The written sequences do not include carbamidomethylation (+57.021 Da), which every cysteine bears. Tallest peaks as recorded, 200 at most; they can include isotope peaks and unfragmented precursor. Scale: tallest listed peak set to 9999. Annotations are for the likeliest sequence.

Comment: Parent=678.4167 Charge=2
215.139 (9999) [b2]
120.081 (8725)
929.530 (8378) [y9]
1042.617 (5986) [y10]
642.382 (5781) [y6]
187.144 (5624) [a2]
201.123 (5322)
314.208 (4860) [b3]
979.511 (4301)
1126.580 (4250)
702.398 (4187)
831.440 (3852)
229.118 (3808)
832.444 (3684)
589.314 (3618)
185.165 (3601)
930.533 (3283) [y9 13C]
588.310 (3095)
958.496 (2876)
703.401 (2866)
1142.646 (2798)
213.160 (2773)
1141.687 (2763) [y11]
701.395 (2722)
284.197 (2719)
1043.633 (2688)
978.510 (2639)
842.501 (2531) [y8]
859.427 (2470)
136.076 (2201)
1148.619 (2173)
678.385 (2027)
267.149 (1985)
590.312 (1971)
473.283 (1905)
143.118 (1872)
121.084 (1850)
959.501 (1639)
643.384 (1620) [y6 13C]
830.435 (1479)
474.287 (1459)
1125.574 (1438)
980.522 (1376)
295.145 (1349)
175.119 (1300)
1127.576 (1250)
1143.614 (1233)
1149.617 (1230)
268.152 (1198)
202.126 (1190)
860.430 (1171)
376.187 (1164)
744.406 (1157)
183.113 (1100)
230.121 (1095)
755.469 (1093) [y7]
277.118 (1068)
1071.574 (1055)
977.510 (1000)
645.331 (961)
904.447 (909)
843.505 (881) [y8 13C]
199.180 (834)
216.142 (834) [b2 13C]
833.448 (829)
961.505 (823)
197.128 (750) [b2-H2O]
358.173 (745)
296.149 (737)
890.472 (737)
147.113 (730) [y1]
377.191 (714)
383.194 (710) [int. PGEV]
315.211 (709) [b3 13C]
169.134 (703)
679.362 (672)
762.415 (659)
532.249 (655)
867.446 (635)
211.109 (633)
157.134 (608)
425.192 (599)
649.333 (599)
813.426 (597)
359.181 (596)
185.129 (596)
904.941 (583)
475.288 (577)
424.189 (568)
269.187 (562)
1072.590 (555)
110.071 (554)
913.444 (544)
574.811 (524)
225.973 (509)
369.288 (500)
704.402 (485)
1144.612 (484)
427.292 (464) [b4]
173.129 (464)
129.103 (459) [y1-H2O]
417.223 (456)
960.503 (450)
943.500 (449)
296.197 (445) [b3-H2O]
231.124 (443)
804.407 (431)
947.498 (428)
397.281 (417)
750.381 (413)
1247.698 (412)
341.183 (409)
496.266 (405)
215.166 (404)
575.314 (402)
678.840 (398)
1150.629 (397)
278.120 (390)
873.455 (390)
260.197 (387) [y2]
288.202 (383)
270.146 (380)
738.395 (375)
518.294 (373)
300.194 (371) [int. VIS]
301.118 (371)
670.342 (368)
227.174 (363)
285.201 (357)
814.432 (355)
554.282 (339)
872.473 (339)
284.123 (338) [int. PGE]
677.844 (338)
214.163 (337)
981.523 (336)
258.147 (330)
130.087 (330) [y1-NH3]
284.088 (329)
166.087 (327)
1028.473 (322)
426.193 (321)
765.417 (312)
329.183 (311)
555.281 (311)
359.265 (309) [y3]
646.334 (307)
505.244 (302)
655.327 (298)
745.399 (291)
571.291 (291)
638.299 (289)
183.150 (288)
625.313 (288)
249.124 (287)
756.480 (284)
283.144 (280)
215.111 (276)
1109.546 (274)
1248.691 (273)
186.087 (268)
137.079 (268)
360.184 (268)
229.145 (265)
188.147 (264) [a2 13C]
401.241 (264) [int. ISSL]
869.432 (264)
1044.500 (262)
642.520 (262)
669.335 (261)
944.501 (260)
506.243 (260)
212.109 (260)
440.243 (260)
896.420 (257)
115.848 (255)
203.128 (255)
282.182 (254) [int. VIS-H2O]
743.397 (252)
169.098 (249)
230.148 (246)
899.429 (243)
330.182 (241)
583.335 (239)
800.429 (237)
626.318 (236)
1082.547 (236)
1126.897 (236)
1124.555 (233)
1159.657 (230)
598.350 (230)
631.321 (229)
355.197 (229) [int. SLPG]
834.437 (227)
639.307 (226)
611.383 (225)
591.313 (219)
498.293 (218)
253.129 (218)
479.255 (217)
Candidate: TLVISSLPGEVIK
Probability: 90%
PTMs: none
Molecular formula: C62H110N14O19
Observed mass: 1354.819 Da
Probably mixed in: LVAIVDVIDQNR (2+), giving y1 175.12, b2 213.16, b3 284.20, b4 397.28, y3 417.22, y4 532.25, y5 645.33, y6 744.41, y7 859.43, y8 958.50, y9 1071.57

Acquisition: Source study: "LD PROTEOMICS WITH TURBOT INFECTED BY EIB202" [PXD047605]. Species sampled: Scophthalmus maximus. Conditions of this sample: material: liver lipid droplets; time: 48 hours post-injection; treatment: PBS injection (control). The digestion used trypsin. Peptides were fragmented with HCD and the spectra were recorded on Q Exactive HF.